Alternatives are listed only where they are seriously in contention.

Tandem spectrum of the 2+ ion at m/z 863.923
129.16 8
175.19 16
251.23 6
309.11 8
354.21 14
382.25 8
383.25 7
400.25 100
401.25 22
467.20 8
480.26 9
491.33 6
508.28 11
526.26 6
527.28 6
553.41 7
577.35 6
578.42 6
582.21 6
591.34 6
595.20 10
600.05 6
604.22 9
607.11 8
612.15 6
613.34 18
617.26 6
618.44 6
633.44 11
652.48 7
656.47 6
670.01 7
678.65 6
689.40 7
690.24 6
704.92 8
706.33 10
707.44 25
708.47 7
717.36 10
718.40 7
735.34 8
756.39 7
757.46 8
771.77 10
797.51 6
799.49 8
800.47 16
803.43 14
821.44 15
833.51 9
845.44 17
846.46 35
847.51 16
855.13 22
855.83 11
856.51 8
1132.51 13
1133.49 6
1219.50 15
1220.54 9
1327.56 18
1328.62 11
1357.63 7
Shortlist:
#1 KGGQHSGGNFKNDPQR (very high)
Monoisotopic mass: 1725.8295 Da
Intensity explained: 46%
Bonds covered: 7 of 15
Measured neutral mass: 1725.831 Da
Annotated peaks:
175.19	y1
354.21	b4-NH3
382.25	y3-H2O
400.25	y3
401.25	y3+i
480.26	a5
491.33	b5-NH3
508.28	b5
577.35	b6-H2O
595.20	b6
612.15	y5-NH3
652.48	b7
757.46	y6
771.77	y14^2
855.13	prec-H2O^2
855.83	prec-NH3^2
1132.51	y10
1133.49	y10+i
1219.50	y11
1220.54	y11+i
1327.56	b13
1328.62	b13+i

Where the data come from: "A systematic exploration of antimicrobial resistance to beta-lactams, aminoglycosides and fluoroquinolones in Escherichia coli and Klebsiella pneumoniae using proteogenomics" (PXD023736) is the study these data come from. The sample analysed here came from Escherichia coli. Experimental condition: material: cell pellet; medium: Mueller-Hinton II broth; time: overnight culture. Protein cleavage by trypsin. Which instrument and fragmentation? Orbitrap Fusion Lumos and HCD. Expect fragment mass errors of up to 0.5 m/z.